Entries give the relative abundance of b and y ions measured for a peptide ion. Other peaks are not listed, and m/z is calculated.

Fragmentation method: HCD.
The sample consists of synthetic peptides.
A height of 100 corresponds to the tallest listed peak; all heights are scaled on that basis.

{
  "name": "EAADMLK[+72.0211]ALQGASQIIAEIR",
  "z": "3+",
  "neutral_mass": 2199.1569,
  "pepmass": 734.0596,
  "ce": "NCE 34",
  "ms2": [[175.12, 41, "y1"], [201.09, 19, "b2"], [288.20, 47, "y2"], [387.15, 6, "b4"], [417.25, 17, "y3"], [488.28, 58, "y4"], [518.19, 11, "b5"], [601.37, 100, "y5"], [714.45, 60, "y6"], [831.39, 15, "b7"], [842.51, 26, "y7"], [902.43, 24, "b8"], [929.54, 54, "y8"], [1000.58, 17, "y9"], [1057.60, 89, "y10"], [1185.66, 26, "y11"], [1298.74, 9, "y12"]]
}

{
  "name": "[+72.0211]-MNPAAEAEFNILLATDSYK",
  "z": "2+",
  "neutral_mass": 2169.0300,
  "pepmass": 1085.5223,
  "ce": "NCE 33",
  "ms2": [[147.11, 93, "y1"], [613.28, 53, "y5"], [684.32, 39, "y6"], [797.40, 64, "y7"], [910.49, 100, "y8"], [1413.73, 43, "y12"], [1484.76, 57, "y13"], [1613.81, 44, "y14"], [1684.84, 41, "y15"]]
}

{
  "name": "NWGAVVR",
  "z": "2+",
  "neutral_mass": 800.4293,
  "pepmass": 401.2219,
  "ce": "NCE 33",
  "ms2": [[175.12, 67, "y1"], [274.19, 12, "y2"], [301.13, 7, "b2"], [373.26, 18, "y3"], [444.29, 18, "y4"], [501.31, 100, "y5"], [687.39, 4, "y6"]]
}

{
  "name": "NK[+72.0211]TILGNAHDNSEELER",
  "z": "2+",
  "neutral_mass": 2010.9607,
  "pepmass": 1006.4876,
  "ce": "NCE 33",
  "ms2": [[175.12, 18, "y1"], [304.16, 5, "y2"], [315.17, 100, "b2"], [416.21, 31, "b3"], [417.25, 11, "y3"], [529.30, 8, "b4"], [546.29, 17, "y4"], [564.75, 6, "y9^2"], [642.38, 5, "b5"], [675.33, 4, "y5"], [685.80, 10, "y12^2"], [742.34, 13, "y13^2"], [762.36, 10, "y6"], [798.88, 7, "y14^2"], [849.41, 10, "y15^2"], [876.41, 34, "y7"], [884.48, 4, "b8"], [949.47, 3, "y16^2"], [991.43, 25, "y8"], [1021.54, 3, "b9"], [1128.49, 42, "y9"], [1199.53, 23, "y10"], [1313.57, 15, "y11"], [1370.59, 79, "y12"], [1483.68, 51, "y13"], [1596.76, 21, "y14"], [1697.81, 16, "y15"]]
}

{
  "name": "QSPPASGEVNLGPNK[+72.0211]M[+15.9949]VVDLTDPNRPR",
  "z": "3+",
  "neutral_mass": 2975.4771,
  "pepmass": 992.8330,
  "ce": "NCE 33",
  "ms2": [[175.12, 10, "y1"], [216.10, 5, "b2"], [272.17, 6, "y2"], [313.15, 5, "b3"], [320.19, 100, "y5^2"], [410.20, 3, "b4"], [428.23, 3, "y7^2"], [481.24, 2, "b5"], [484.77, 19, "y8^2"], [639.37, 56, "y5"], [948.98, 7, "y16^2"], [968.53, 13, "y8"], [1005.53, 3, "y17^2"], [1248.63, 4, "y22^2"], [1794.87, 4, "b17"]]
}

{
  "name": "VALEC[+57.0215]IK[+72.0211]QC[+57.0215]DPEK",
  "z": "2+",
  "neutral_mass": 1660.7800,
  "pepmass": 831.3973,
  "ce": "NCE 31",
  "ms2": [[147.11, 28, "y1"], [171.11, 90, "b2"], [276.16, 11, "y2"], [284.20, 39, "b3"], [373.21, 100, "y3"], [443.74, 3, "b7^2"], [488.24, 22, "y4"], [573.27, 12, "b5"], [625.28, 3, "y9^2"], [686.35, 2, "b6"], [776.32, 3, "y6"], [781.86, 1, "y12^2"], [1174.56, 4, "b9"], [1289.59, 1, "b10"]]
}

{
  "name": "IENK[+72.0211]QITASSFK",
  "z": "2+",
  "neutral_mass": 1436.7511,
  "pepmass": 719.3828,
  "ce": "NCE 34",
  "ms2": [[147.11, 42, "y1"], [243.13, 62, "b2"], [294.18, 27, "y2"], [357.18, 14, "b3"], [381.21, 28, "y3"], [450.25, 6, "b7^2"], [468.25, 40, "y4"], [539.28, 40, "y5"], [541.30, 6, "y9^2"], [557.29, 18, "b4"], [598.32, 5, "y10^2"], [640.33, 100, "y6"], [753.41, 92, "y7"], [881.47, 71, "y8"], [1081.59, 36, "y9"], [1195.63, 54, "y10"], [1324.67, 14, "y11"]]
}

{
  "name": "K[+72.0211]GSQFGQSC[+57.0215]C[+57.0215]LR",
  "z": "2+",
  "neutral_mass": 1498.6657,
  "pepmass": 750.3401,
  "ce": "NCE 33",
  "ms2": [[175.12, 100, "y1"], [258.14, 65, "b2"], [288.20, 12, "y2"], [345.18, 10, "b3"], [403.20, 14, "b7^2"], [695.30, 19, "y5"], [1212.48, 21, "b10"]]
}

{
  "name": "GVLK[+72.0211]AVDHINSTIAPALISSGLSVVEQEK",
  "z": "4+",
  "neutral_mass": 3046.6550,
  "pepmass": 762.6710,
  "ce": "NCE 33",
  "ms2": [[147.11, 21, "y1"], [157.10, 11, "b2"], [270.18, 9, "b3"], [276.16, 7, "y2"], [404.21, 17, "y3"], [470.30, 8, "b4"], [530.29, 3, "b15^3"], [533.26, 39, "y4"], [541.33, 7, "b5"], [560.31, 15, "b10^2"], [603.83, 6, "b11^2"], [632.33, 59, "y5"], [640.40, 5, "b6"], [654.35, 8, "b12^2"], [710.89, 7, "b13^2"], [731.39, 37, "y6"], [746.41, 22, "b14^2"], [794.94, 9, "b15^2"], [818.43, 100, "y7"], [830.46, 17, "b16^2"], [892.49, 10, "b8"], [931.51, 25, "y8"], [988.53, 45, "y9"], [1005.57, 15, "b9"], [1075.56, 43, "y10"], [1119.62, 12, "b10"], [1162.59, 68, "y11"], [1208.68, 30, "b24^2"], [1275.68, 14, "y12"], [1289.69, 19, "y25^2"], [1307.70, 12, "b12"], [1322.73, 9, "b26^2"], [1420.78, 26, "b13"], [1491.82, 46, "b14"], [1659.91, 4, "b16"]]
}

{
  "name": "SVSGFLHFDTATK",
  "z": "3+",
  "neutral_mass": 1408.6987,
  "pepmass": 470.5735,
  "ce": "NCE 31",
  "ms2": [[147.11, 26, "y1"], [187.11, 48, "b2"], [248.16, 22, "y2"], [274.14, 4, "b3"], [319.20, 5, "y3"], [331.16, 1, "b4"], [341.67, 1, "y6^2"], [364.69, 1, "b7^2"], [410.20, 24, "y7^2"], [420.25, 18, "y4"], [466.75, 16, "y8^2"], [495.74, 1, "b9^2"], [535.27, 9, "y5"], [540.28, 8, "y9^2"], [568.79, 12, "y10^2"], [612.31, 100, "y11^2"], [661.84, 1, "y12^2"], [682.34, 29, "y6"], [728.37, 1, "b7"], [819.40, 34, "y7"], [932.48, 11, "y8"], [990.47, 1, "b9"], [1079.55, 1, "y9"], [1136.57, 1, "y10"], [1223.61, 1, "y11"]]
}